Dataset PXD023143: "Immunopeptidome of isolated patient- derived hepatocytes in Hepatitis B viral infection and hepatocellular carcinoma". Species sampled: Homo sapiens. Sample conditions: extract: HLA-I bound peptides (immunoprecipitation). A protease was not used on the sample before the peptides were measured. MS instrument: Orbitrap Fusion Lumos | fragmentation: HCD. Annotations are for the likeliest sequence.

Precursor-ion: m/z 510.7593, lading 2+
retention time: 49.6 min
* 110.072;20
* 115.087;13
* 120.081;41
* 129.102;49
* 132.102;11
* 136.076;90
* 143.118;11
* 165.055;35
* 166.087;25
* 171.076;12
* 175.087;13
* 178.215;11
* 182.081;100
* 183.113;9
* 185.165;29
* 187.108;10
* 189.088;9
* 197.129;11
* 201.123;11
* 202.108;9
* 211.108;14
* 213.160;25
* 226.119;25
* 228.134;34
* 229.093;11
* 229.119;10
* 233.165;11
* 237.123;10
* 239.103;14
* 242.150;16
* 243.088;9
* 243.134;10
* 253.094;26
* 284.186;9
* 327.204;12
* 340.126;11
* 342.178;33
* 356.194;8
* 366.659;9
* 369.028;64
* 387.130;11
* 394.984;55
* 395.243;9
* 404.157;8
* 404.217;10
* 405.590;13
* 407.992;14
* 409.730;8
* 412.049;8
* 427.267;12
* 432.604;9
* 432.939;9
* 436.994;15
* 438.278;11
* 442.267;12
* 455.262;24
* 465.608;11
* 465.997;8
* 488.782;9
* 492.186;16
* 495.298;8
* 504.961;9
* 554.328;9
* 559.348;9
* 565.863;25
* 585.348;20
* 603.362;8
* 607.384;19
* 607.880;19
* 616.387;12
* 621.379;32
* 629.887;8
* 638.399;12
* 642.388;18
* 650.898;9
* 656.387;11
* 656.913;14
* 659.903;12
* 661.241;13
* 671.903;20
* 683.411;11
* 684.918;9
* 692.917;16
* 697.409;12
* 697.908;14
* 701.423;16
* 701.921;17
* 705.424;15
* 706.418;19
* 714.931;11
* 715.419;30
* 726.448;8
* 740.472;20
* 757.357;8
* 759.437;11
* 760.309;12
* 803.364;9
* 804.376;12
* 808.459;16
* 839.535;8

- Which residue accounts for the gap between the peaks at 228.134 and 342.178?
  Spacing 114.044 -> asparagine (N), residue mass 114.043.

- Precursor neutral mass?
  The m/z less the proton mass (1.00728), all multiplied by 2, is 1019.504 Da.

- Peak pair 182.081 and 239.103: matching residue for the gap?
  The difference is 57.022, which corresponds to glycine (G), residue mass 57.021.

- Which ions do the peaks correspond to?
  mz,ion
182.081,y1
239.103,y2
228.134,b2
342.178,b3
455.262,b4
554.328,b5
211.108,b2-NH3
427.267,a4
136.076,Imm-Y

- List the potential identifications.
  1. VQNLVNNGY, 0.99

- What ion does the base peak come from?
  m/z 182.081 corresponds to y1, i.e. the last residue (Y), charge 1+.

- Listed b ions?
  b2, b3, b4 and b5.